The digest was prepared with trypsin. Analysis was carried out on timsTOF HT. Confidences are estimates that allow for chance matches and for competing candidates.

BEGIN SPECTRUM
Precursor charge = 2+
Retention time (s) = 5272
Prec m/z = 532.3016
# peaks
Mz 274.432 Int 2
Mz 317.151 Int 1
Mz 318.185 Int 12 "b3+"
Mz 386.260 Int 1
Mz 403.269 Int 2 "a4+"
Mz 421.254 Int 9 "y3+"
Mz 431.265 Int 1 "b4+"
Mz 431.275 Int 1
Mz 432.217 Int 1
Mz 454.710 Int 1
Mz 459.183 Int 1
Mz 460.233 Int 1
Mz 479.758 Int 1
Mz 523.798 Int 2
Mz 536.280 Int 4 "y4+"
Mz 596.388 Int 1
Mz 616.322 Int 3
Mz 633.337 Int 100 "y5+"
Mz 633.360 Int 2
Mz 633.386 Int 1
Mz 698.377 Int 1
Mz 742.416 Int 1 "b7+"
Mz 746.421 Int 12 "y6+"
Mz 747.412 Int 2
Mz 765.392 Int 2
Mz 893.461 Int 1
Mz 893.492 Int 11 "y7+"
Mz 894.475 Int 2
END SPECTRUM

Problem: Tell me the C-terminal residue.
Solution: Arginine, written R.

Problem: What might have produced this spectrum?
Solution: GLFIPDVFR
Probability: 99%
Close rivals: none

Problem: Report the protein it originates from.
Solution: Baseplate (A0A6M4B767, Pseudomonas phage), residues 128 to 136.

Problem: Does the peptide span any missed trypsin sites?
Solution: No, none.

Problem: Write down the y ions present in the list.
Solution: y3, y4, y5, y6 and y7.